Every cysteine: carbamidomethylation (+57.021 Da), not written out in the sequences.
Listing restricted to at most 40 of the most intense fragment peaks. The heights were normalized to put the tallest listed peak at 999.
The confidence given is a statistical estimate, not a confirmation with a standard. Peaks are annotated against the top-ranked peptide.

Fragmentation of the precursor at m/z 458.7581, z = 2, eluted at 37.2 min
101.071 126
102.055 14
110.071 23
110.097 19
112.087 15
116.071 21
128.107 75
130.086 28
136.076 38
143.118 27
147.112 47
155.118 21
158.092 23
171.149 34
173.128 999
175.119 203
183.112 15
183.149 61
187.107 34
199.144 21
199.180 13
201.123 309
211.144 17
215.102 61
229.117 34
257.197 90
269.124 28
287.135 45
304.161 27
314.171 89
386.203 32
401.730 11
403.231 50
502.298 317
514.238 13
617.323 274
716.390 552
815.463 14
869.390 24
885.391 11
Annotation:
m/z 175.119: y_1 +R
m/z 304.161: y_2 +E
m/z 403.231: y_3 +V
m/z 502.298: y_4 +V
m/z 617.323: y_5 +D
m/z 716.390: y_6 +V
m/z 815.463: y_7 +V
m/z 201.123: b_2 +TV
m/z 158.092: y_1-17
m/z 287.135: y_2-17
m/z 386.203: y_3-17
m/z 183.112: b_2-18
m/z 173.128: a_2
m/z 171.149: VV-28 internal
m/z 187.107: VD-28 internal
m/z 199.144: VV internal
m/z 215.102: VD internal
m/z 229.117: VE internal
m/z 314.171: VVD internal
m/z 102.055: imm E
m/z 112.087: imm R-17
Sequence: TVVDVVER
Reliability: 0.99
Modified residues: none
Chemical formula: C39H69N11O14
Bonds covered: 7 of 7
Residues the ladder does not order: none

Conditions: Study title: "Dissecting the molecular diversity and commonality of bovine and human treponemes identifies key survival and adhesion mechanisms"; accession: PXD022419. Sample details: material: cell pellet. The digest was prepared with trypsin. These spectra were measured on Q Exactive.